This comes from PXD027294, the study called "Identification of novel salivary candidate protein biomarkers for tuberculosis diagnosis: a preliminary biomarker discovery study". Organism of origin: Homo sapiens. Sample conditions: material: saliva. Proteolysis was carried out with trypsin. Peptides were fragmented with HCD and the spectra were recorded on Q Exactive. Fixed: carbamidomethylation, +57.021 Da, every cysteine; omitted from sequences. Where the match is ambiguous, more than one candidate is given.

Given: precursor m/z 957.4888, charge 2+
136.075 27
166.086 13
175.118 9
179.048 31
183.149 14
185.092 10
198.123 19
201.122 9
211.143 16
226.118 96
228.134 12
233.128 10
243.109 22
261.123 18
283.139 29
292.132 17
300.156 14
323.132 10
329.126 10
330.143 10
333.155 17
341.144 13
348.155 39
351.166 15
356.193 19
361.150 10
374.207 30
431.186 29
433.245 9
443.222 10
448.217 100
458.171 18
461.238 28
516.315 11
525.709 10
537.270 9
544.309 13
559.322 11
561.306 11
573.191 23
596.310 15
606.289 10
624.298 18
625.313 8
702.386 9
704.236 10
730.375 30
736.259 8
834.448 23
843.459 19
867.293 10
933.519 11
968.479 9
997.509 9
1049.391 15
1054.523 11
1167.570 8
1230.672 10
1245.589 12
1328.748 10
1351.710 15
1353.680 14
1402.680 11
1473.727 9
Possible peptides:
1) SPYLYPLYGLGELPQGF (very strong)
Modifications: none
Elemental formula: C94H132N18O25
Precursor error: +1.0 ppm
Share of listed intensity explained: 47%
Bond coverage: 11 of 16
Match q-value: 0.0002
Cleavage: one end was not made by the enzyme
Stretches of unproven order: S1-P2, P6-L7, L10-E12, Q15-G16
What each peak is:
136.075	immonium Y
166.086	y1
185.092	b2
228.134	int(GLG)
283.139	int(PQG)
300.156	int(LGE)
330.143	b3-H2O
333.155	y3-H2O
348.155	b3
351.166	y3
374.207	int(PYL)
431.186	y4-NH3
433.245	a4
443.222	b4-H2O
448.217	y4
461.238	b4
537.270	int(PYLY)
544.309	int(PLYGL)
561.306	y5
596.310	a5
606.289	b5-H2O
624.298	b5
834.448	b7
997.509	b8
1054.523	b9
1353.680	b12